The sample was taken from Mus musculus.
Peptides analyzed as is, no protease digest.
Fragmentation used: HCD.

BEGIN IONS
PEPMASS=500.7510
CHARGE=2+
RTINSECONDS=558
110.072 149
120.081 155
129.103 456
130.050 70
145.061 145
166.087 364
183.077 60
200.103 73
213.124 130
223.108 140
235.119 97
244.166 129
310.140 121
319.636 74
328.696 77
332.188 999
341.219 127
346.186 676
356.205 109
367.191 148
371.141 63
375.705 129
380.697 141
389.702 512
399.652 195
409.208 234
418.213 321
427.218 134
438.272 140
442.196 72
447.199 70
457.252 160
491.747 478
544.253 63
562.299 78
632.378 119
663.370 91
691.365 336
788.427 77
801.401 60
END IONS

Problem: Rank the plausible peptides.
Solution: AQRTPHSGF
Chance of being right: 99%

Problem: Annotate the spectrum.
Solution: 110.072: immonium H, 120.081: immonium F, 145.061: int(SG), 166.087: y1+, 183.077: b2-NH3+, 200.103: b2+, 223.108: y2+, 235.119: int(PH), 310.140: y3+, 346.186: b6++, 356.205: b3+, 380.697: b7-H2O++, 389.702: b7++, 409.208: b8-H2O++, 418.213: b8++, 447.199: y4+, 457.252: b4+, 491.747: precursor-H2O++, 544.253: y5+, 663.370: a6+, 691.365: b6+, 801.401: y7+

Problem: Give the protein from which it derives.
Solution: Interferon-induced transmembrane protein 2 (Ifitm2, Q99J93), residues 136 to 144.